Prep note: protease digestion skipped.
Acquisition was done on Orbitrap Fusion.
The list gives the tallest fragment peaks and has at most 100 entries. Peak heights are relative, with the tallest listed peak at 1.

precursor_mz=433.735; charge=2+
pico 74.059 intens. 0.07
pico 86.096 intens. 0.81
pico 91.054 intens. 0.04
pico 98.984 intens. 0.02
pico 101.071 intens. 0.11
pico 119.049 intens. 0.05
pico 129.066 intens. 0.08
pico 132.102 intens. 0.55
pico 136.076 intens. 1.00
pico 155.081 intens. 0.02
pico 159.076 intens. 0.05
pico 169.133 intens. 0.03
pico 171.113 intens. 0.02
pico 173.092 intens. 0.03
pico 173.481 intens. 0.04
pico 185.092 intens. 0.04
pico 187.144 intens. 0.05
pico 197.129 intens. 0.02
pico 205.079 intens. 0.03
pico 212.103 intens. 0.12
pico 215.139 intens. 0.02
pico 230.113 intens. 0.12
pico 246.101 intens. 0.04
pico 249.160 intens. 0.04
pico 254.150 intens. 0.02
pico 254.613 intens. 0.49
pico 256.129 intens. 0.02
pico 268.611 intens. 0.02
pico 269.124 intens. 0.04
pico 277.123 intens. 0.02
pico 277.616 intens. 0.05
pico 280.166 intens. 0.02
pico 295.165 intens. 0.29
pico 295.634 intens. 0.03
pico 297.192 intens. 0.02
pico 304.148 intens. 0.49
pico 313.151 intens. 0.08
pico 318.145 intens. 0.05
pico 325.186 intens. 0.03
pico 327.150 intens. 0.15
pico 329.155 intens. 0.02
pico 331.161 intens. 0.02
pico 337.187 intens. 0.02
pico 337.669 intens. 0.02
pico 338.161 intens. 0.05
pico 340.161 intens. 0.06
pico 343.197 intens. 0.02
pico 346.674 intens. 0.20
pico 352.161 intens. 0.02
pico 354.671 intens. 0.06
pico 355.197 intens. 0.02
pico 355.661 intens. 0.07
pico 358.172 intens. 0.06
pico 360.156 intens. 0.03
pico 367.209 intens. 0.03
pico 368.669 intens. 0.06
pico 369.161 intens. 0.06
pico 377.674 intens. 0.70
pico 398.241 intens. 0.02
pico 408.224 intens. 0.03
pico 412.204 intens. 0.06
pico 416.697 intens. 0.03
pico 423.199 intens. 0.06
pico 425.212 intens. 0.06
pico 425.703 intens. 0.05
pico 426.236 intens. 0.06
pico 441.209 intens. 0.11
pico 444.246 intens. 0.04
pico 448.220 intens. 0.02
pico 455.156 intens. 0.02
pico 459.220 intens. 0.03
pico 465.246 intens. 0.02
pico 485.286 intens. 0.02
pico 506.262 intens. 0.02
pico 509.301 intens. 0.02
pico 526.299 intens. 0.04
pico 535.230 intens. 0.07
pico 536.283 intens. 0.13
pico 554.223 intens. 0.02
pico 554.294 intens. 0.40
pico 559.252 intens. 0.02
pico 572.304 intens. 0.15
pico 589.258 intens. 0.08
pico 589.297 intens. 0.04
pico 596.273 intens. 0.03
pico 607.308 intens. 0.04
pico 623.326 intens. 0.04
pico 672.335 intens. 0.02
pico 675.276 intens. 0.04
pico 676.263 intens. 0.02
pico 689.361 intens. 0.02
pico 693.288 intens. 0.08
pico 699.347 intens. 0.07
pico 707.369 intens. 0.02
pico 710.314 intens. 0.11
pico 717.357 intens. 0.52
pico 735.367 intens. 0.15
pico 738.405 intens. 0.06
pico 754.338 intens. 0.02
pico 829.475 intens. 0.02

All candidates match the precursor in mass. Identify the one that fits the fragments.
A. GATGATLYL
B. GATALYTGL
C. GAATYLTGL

Chosen: A (GATGATLYL).

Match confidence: 99%
Explained peaks:
| m/z | ion |
|---|---|
| 132.10 | y1 |
| 295.17 | y2 |
| 509.30 | y4 |
| 738.41 | y7 |
| 129.07 | b2 |
| 230.11 | b3 |
| 358.17 | b5 |
| 459.22 | b6 |
| 572.30 | b7 |
| 735.37 | b8 |
| 212.10 | b3-H2O |
| 269.12 | b4-H2O |
| 340.16 | b5-H2O |
| 441.21 | b6-H2O |
| 554.29 | b7-H2O |
| 717.36 | b8-H2O |
| 101.07 | a2 |
| 707.37 | a8 |
| 155.08 | internal-AT-H2O |
| 159.08 | internal-TG |
| 173.09 | internal-AT |
| 187.14 | internal-TL-CO |
| 197.13 | internal-TL-H2O |
| 215.14 | internal-TL |
| 331.16 | internal-TGAT |
| 343.20 | internal-GATL |
| 74.06 | imm. T |
| 86.10 | imm. L/I |
| 136.08 | imm. Y |